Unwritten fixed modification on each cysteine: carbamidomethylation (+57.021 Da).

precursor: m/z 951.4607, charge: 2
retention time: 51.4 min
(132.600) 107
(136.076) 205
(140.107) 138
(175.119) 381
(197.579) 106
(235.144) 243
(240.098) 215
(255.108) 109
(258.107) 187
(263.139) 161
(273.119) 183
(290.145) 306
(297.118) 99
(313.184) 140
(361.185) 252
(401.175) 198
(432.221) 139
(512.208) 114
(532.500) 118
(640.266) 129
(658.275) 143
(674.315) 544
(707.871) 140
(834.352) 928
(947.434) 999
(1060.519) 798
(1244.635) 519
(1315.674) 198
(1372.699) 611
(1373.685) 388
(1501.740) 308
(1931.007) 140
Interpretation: SGQQEGAK[Propionyl]LLCGGGAAADR (0.90)
Modified residues: propionylation on K8 | Molecular formula: C76H128N26O29S | Matched intensity: 80% | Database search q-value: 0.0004 | From protein: Aldehyde dehydrogenase, mitochondrial (Aldh2, P47738) | Taxon: Mus musculus | Neutral mass: 1900.907 Da | Residues the ladder does not order: S1-Q3, G12-A15
Fragment ions: 175.12 [y1], 240.10 [internal-QE-H2O], 255.11 [b3-H2O], 258.11 [internal-QE], 273.12 [b3], 290.15 [y2], 313.18 [internal-GAK[Propionyl]], 361.19 [y3], 401.18 [b4], 432.22 [y4], 512.21 [b5-H2O], 640.27 [b7-H2O], 658.28 [b7], 674.32 [y8], 834.35 [y9], 947.43 [y10], 1060.52 [y11], 1244.64 [y12], 1315.67 [y13], 1372.70 [y14], 1501.74 [y15]

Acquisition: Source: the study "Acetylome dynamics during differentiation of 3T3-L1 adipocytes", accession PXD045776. Sample from Mus musculus. Experimental condition: strain: 3T3-L1; material: differentiating adipocyte cells; extract: acetyl-lysine peptide immunoaffinity enrichment. Proteolysis was carried out with trypsin. Instrument for these spectra: Q Exactive HF.